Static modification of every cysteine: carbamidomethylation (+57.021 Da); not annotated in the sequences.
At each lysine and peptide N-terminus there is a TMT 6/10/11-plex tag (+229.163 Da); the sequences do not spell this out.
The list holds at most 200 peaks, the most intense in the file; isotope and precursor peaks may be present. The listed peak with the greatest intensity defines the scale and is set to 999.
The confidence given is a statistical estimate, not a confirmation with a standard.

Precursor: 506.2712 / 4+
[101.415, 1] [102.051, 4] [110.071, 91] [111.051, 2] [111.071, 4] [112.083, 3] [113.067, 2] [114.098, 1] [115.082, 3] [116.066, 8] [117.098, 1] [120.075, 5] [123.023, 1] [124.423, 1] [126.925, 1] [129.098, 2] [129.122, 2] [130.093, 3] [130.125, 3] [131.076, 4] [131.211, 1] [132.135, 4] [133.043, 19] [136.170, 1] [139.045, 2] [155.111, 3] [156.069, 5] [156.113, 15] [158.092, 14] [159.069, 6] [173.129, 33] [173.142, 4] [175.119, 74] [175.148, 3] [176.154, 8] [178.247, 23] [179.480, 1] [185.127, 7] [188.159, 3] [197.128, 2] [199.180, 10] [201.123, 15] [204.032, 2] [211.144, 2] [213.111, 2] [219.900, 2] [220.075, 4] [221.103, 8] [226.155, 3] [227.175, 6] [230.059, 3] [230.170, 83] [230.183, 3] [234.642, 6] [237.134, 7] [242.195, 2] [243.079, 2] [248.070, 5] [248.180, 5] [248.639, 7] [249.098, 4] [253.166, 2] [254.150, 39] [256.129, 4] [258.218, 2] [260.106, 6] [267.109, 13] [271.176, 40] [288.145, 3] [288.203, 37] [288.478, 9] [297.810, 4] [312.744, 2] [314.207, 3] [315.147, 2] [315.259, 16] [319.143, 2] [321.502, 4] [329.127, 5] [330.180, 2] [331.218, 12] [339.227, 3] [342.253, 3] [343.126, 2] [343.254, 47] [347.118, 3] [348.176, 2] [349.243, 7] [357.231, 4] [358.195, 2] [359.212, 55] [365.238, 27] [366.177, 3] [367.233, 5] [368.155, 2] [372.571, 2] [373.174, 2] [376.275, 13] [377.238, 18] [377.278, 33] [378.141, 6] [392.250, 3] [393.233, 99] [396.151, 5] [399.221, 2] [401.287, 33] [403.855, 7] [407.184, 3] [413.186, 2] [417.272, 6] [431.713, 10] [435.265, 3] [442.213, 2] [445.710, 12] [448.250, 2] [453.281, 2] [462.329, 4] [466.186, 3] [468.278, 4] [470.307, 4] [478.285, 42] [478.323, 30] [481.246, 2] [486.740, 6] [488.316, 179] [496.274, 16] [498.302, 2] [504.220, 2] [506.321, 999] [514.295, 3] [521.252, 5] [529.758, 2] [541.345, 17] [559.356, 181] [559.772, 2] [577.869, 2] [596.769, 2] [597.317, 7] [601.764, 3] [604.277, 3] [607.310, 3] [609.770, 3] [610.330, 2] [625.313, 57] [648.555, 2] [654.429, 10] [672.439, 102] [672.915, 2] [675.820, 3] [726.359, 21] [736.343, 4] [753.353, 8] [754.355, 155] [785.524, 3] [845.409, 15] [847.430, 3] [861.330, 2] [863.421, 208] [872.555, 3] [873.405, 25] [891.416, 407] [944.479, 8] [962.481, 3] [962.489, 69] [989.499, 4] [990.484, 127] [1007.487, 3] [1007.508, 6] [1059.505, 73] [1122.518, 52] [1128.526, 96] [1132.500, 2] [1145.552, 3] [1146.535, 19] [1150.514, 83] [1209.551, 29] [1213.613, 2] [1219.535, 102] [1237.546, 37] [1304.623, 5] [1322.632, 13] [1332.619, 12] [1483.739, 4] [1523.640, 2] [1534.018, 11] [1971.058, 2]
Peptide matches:
  EHEEHVCSILASLLR	0.99
Modified residues: only the fixed ones | Formula: C84[13C]4H145N24[15N]O27S | Calculated mass: 2021.0567 Da | Bonds covered: 14 of 14 | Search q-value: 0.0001 | Source protein: Beta-catenin-like protein 1 (CTNNBL1, Q8WYA6) | Residues: 402-416 | Organism: Homo sapiens | Observed mass: 2021.056 Da | Order not fixed by the main ion series: none
What each peak is:
Imm-H	110.071
Imm-C(cam)	133.043
y1-NH3	158.092
internal SI-CO	173.129
y1	175.119
internal LA	185.127
internal IL-CO	199.180
internal SI	201.123
internal CS-CO	220.075
internal IL	227.175
internal CS-H2O	230.059
tag ion	230.170
internal HV	237.134
internal CS	248.070
b2 2+	248.639
internal HE-H2O	249.098
internal VC	260.106
internal HE	267.109
y2-NH3	271.176
y2	288.203
b5 3+	297.810
internal SIL	314.207
a1	331.218
b1	359.212
internal EHV	366.177
internal HEE-H2O	378.141
internal HEE	396.151
y3	401.287
b8 3+	413.186
a2	468.278
y4-H2O	470.307
b6-H2O 2+	486.740
y4	488.316
b2	496.274
y5-H2O	541.345
y5	559.356
a3	597.317
b3	625.313
y6-H2O	654.429
y6	672.439
b9 2+	675.820
a4	726.359
b4-H2O	736.343
b4	754.355
y7	785.524
a5	863.421
y8	872.555
b5-H2O	873.405
b5	891.416
a6	962.489
b6	990.484
a7	1122.518
b7-H2O	1132.500
b7	1150.514
a8	1209.551
b8-H2O	1219.535
b8	1237.546
b9-H2O	1332.619

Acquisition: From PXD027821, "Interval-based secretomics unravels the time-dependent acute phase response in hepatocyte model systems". Biological source: Homo sapiens. The sample: material: secretome (cell culture supernatant). The proteins underwent trypsin digestion. For these measurements the instrument was Q Exactive.